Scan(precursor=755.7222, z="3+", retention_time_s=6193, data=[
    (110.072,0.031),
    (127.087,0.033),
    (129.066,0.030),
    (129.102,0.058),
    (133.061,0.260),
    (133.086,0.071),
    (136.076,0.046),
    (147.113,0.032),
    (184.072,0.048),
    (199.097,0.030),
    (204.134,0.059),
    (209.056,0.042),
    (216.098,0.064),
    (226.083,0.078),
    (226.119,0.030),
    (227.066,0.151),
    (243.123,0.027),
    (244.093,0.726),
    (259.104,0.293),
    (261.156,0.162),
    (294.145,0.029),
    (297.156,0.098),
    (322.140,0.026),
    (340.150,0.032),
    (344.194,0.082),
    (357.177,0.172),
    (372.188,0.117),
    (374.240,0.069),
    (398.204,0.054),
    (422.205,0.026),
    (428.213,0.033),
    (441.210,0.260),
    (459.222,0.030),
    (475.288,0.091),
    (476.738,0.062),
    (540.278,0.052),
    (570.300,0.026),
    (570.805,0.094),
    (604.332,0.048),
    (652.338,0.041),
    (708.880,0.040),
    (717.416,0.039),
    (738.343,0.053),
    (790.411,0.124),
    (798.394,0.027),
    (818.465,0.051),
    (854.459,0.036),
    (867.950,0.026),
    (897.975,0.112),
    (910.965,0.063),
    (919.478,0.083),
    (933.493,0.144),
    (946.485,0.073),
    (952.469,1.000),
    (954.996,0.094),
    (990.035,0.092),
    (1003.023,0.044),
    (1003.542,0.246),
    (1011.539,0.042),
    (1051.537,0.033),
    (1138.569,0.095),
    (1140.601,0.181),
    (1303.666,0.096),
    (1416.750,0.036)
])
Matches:
  DQLASK[+43.0058]YLYHGQTLETLGGK (prob. 85%)
  something unlisted (prob. 15%)
Share of listed intensity explained: 49%
Backbone bonds with an ion: 16 of 19
Source protein: Transforming growth factor-beta-induced protein ig-h3 (TGFBI, Q15582)
Taxon: Homo sapiens
Measured neutral mass: 2264.145 Da
Order not fixed by the main ion series: D1-Q2, S5-K6, G11-Q12
Peak assignments:
y(1)	147.113
y(2)	204.134
y(3)	261.156
y(4)	374.240
y(5)	475.288
y(6)	604.332
y(7)	717.416
y(8)	818.465
y(10)	1003.542
y(11)	1140.601
y(11)++	570.805
y(12)	1303.666
y(12)++	652.338
y(13)	1416.750
y(13)++	708.880
y(14)++	790.411
y(16)++	919.478
y(17)++	954.996
y(18)++	1011.539
b(2)	244.093
b(3)	357.177
b(4)	428.213
y(1)-H2O	129.102
y(16)-NH3++	910.965
y(17)-NH3++	946.485
b(2)-H2O	226.083
b(2)-NH3	227.066
b(3)-NH3	340.150
a(2)	216.098
int SK[+43.0058]Y	422.205
imm(H)	110.072
imm(Y)	136.076

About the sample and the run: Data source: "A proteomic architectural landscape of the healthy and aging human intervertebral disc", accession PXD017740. Organism(s): Homo sapiens. Sample conditions: material: intervertebral disc; extract: 4M guanidine hydrochloride extract, tryptic peptides; fraction: high pH reversed-phase fraction 2. For digestion, trypsin was used. Instrument: Orbitrap Fusion Lumos, HCD.